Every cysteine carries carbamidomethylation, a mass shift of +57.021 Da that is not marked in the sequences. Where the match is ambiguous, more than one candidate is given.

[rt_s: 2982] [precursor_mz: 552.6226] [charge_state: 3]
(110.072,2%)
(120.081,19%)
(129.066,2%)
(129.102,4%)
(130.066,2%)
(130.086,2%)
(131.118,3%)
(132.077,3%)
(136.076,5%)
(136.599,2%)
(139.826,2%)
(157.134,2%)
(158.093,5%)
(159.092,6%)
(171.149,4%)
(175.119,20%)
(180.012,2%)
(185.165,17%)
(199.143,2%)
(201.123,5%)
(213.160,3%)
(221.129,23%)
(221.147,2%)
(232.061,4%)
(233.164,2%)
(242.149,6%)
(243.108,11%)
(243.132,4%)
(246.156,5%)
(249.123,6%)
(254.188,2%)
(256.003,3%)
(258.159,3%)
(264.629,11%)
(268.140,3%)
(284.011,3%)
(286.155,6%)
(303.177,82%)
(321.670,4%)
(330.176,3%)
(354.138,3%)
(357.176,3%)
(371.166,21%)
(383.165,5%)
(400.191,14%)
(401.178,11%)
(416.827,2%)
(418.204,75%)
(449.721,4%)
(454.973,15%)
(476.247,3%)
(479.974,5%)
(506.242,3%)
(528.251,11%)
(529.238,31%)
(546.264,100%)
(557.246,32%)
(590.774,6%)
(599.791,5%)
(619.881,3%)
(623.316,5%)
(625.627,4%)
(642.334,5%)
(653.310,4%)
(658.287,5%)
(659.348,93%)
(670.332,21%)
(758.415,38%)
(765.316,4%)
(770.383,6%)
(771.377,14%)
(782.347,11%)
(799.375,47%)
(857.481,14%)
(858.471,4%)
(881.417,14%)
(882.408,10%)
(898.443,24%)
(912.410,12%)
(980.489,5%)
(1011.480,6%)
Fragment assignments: 175.119: y1 +R, 246.156: y2 +A, 303.177: y3 +G, 418.204: y4 +N[+0.9840], 546.264: y5 +Q, 659.348: y6 +L, 330.176: y6^2, 758.415: y7 +V, 857.481: y8 +V, 243.108: b2 +NQ, 371.166: b3 +Q, 557.246: b4 +W, 670.332: b5 +I, 799.375: b6 +E, 898.443: b7 +V, 158.093: y1-NH3, 286.155: y3-NH3, 400.191: y4-H2O, 401.178: y4-NH3, 529.238: y5-NH3, 354.138: b3-NH3, 653.310: b5-NH3, 782.347: b6-NH3, 881.417: b7-NH3, 980.489: b8-NH3, 642.334: a5, 771.377: a6, 129.066: internal-GA, 171.149: internal-VV-CO, 185.165: internal-VL-CO, 199.143: internal-VV, 213.160: internal-VL, 242.149: internal-LQ, 243.132: internal-IE, 357.176: internal-LQN[+0.9840], 159.092: imm W
Rank 1: NQQWIEVVLQN[+0.9840]GAR [99%]
Calculated monoisotopic mass: 1654.8427 Da; Bonds covered: 12 of 13; Protein: Serine protease HTRA4 (HTRA4, P83105); Location: 222-235; Measured neutral mass: 1654.846 Da; Order not fixed by the main ion series: N1-Q2

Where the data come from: Biological source: Homo sapiens. For digestion, trypsin was used. The fragmentation method was HCD.